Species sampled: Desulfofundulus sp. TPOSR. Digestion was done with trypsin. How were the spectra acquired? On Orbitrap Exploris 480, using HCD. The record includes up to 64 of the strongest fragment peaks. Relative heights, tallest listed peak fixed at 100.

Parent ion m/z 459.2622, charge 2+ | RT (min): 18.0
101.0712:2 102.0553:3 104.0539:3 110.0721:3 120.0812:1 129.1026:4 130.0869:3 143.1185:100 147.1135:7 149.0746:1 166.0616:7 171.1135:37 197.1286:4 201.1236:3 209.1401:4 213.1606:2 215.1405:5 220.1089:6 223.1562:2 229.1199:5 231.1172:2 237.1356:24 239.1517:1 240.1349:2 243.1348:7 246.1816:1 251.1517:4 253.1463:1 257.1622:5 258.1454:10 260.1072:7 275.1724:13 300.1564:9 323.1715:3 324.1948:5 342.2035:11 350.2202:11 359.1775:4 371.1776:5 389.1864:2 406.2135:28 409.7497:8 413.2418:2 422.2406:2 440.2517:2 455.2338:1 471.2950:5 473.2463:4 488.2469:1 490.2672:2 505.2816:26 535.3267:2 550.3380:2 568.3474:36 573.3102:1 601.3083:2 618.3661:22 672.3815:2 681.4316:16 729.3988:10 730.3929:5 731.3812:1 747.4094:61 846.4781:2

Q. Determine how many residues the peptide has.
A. Residue count: 8.

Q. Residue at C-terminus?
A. That is lysine (K).

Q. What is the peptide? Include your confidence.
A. AVEIVMQK (confidence 0.99)

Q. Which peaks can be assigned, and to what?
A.
101.0712,immonium Q
102.0553,immonium E
104.0539,immonium M
129.1026,y(1)-H2O
130.0869,y(1)-NH3
143.1185,a(2)
147.1135,y(1)
171.1135,b(2)
201.1236,internal-VE-CO
213.1606,internal-IV
215.1405,internal-EI-CO
229.1199,internal-VE
231.1172,internal-VM
243.1348,internal-EI
253.1463,y(4)++
257.1622,y(2)-H2O
258.1454,y(2)-NH3
260.1072,internal-MQ
275.1724,y(2)
300.1564,b(3)
324.1948,internal-VEI-H2O
342.2035,internal-VEI
359.1775,internal-VMQ
389.1864,y(3)-NH3
406.2135,y(3)
413.2418,b(4)
473.2463,internal-EIVM
505.2816,y(4)
618.3661,y(5)
729.3988,y(6)-H2O
747.4094,y(6)
846.4781,y(7)

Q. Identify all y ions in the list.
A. y1, y2, y3, y4, y5, y6 and y7.

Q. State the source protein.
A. Aspartokinase (dapG, A0A6N7IQR7, Desulfofundulus thermobenzoicus), residues 220 to 227 (not unique: other genes encoding it, 1).

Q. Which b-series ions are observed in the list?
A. b2, b3 and b4.

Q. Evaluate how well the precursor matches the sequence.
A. The deviation from the calculated m/z of 459.2599 is +5.1 ppm.